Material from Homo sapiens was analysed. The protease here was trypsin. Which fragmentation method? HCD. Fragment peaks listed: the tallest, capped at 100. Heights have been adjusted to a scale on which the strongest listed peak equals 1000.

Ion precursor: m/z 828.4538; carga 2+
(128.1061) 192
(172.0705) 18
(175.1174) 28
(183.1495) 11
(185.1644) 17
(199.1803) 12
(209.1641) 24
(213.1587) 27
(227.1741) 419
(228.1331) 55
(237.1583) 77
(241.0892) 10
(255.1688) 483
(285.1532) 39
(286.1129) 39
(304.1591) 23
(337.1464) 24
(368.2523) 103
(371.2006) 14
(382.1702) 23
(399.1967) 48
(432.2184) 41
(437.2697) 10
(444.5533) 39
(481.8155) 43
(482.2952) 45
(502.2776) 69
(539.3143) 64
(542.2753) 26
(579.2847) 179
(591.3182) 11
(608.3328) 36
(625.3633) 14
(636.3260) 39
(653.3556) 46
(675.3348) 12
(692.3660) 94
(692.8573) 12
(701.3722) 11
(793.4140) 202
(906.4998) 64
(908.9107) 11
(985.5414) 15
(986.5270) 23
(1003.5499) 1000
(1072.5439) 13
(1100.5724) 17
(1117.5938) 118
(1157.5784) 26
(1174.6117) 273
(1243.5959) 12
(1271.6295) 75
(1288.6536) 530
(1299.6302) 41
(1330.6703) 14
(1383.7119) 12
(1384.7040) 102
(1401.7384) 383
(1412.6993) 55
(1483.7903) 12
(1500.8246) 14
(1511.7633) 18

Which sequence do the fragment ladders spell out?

At charge 2+, a precursor m/z of 828.4538 gives a neutral mass of 1654.893 Da.

y fragments, read from the C-terminus, starting with one water and one proton (19.018):
y1 175.1174: +156.0996 = R
y2 304.1591: +129.0417 = E
y3 432.2184: +128.0593 = Q
y4 579.2847: +147.0663 = F
y5 692.3660: +113.0813 = L/I
y6 793.4140: +101.0480 = T
y7 906.4998: +113.0858 = L/I
y8 1003.5499: +97.0501 = P
y9 1117.5938: +114.0439 = N
y10 1174.6117: +57.0179 = G
y11 1288.6536: +114.0419 = N
y12 1401.7384: +113.0848 = L/I
From the last y ion up to MH+: 254.16 = an unresolved gap

b ladder (N-terminus first), start = proton (1.007):
b? 255.1688: +254.1615 = an unresolved gap
b? 368.2523: +113.0835 = L/I
b? 482.2952: +114.0429 = N
b? 539.3143: +57.0191 = G
b? 653.3556: +114.0413 = N

From these steps alone: [254.1615]LNGNPLTLFQER. Each L may be isoleucine.

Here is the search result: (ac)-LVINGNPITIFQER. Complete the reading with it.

The gap of 254.1615 is (ac)-LV, calculated 254.163.
Total: 1654.904 Da calculated, 1654.893 Da from the precursor.

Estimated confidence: secure, 99%
Assigned peaks:
y_8: 1003.55
y_11: 1288.65
b_2: 255.17
a_2: 227.17
y_12: 1401.74
y_10: 1174.61
y_6: 793.41
a_1: 128.11
y_4: 579.28
y_9: 1117.59
b_3: 368.25
y_12-NH3: 1384.70
y_5: 692.37
b_2-H2O: 237.16
y_11-NH3: 1271.63
y_8^2: 502.28
b_5: 539.31
y_7: 906.50
int IN: 228.13
int INGN: 399.20
b_6: 653.36
b_4: 482.30
y_3: 432.22
int NGN: 286.11
int ING: 285.15
b_6-NH3: 636.33
y_1: 175.12
int VI: 213.16
y_10-NH3: 1157.58
y_8-NH3: 986.53
y_2: 304.16
int NG: 172.07
int VI-CO: 185.16
y_9-NH3: 1100.57
y_8-H2O: 985.54
a_6: 625.36
y_5-NH3: 675.33
y_12-NH3^2: 692.86
y_13-NH3: 1483.79
y_12^2: 701.37